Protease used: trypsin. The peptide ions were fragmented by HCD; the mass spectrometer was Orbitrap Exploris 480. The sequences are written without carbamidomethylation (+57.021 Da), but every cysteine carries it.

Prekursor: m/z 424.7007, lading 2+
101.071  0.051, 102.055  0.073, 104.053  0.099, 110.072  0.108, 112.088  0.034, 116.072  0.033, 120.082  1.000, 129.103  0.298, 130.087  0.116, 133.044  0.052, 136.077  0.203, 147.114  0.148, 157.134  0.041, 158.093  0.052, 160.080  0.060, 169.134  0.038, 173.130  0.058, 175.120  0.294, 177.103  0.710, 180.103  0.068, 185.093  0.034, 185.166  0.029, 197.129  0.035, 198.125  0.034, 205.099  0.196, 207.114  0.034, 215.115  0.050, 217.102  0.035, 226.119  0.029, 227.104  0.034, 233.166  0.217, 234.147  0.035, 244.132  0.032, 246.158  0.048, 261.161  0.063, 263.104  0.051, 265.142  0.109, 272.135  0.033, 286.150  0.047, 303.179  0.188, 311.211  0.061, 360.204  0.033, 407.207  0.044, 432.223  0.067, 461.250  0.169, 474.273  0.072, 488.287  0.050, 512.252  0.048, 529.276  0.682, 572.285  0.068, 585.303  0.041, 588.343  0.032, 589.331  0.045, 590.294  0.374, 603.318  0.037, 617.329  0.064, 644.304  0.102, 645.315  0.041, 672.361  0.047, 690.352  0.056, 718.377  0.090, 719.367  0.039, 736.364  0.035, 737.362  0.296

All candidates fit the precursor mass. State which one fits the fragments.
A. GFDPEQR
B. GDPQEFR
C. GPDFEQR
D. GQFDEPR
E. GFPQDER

GFDPEQR, listed as A.

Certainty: confident, 98%
Fragment matches: 175.120 y(1) +R, 303.179 y(2) +Q, 432.223 y(3) +E, 529.276 y(4) +P, 265.142 y(4)^2+, 644.304 y(5) +D, 205.099 b(2) +GF, 158.093 y(1)-NH3, 286.150 y(2)-NH3, 512.252 y(4)-NH3, 177.103 a(2), 227.104 internal PE, 263.104 internal FD, 101.071 Q immonium, 102.055 E immonium, 112.088 R-NH3 immonium, 120.082 F immonium